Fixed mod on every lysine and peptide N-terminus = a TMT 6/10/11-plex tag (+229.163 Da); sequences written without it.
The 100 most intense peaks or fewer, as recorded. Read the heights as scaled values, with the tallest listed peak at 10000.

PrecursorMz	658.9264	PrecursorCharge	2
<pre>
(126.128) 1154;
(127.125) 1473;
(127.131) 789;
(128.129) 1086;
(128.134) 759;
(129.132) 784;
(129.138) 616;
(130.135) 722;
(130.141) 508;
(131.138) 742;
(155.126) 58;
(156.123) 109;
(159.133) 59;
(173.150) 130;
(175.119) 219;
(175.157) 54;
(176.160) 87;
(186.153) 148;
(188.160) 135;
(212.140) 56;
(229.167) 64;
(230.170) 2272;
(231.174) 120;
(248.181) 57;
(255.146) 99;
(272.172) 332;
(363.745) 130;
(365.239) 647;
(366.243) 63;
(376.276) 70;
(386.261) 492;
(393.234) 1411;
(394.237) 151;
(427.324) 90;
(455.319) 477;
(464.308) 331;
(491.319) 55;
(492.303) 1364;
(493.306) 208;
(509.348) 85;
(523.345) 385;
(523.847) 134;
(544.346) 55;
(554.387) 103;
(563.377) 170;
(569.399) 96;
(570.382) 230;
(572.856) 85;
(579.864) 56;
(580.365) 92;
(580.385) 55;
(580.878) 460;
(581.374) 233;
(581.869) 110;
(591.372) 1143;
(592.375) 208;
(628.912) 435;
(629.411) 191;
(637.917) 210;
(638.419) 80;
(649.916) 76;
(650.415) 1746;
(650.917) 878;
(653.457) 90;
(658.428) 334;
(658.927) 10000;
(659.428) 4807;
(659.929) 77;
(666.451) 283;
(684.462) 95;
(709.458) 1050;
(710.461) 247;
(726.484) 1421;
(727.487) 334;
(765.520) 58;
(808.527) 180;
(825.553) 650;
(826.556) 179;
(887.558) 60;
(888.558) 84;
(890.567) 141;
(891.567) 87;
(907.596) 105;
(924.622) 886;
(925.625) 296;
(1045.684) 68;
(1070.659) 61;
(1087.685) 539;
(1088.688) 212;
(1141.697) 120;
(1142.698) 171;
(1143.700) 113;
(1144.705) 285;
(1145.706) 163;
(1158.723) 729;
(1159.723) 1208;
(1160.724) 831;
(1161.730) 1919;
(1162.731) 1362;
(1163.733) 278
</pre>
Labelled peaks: 175.119 [y1+], 272.172 [y2+], 726.484 [y4+], 363.745 [y4++], 825.553 [y5+], 924.622 [y6+], 393.234 [b1+], 492.303 [b2+], 591.372 [b3+], 1045.684 [b5+], 523.345 [b5++], 255.146 [y2-NH3+], 709.458 [y4-NH3+], 808.527 [y5-NH3+], 907.596 [y6-NH3+], 365.239 [a1+], 464.308 [a2+], 563.377 [a3+], 649.916 [precursor-H2O++], 650.415 [precursor-NH3++], 658.927 [precursor++], 427.324 [int. PK-CO], 455.319 [int. PK], 554.387 [int. VPK], 653.457 [int. VVPK], 230.170 [tag ion], 126.128 [reporter ion], 127.125 [reporter ion], 127.131 [reporter ion], 128.129 [reporter ion], 128.134 [reporter ion], 129.132 [reporter ion], 129.138 [reporter ion], 130.135 [reporter ion], 130.141 [reporter ion], 131.138 [reporter ion], 231.174 [tag ion isotope], 366.243 [a1+ isotope], 394.237 [b1+ isotope], 493.306 [b2+ isotope], 523.847 [b5++ isotope], 592.375 [b3+ isotope], 650.917 [precursor-NH3++ isotope], 659.428 [precursor++ isotope], 659.929 [precursor++ 2nd isotope], 710.461 [y4-NH3+ isotope], 727.487 [y4+ isotope], 826.556 [y5+ isotope], 925.625 [y6+ isotope]
Rank 1: YVVPKPR
Confidence: 0.95
Elemental formula: C57[13C]8H107N13[15N]2O13 | Calculated monoisotopic mass: 1315.8382 Da | Share of listed intensity explained: 76% | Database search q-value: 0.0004

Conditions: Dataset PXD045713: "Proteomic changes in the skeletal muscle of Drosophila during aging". The biological material was derived from Drosophila melanogaster. Recorded for this sample: run type: fraction series; strain: w1118; material: thorax (skeletal muscle), male; mixed conditions: age 1 week and 8 weeks; fraction: 11. Proteolytic enzyme: trypsin. Spectra from Orbitrap Fusion, fragmentation method HCD.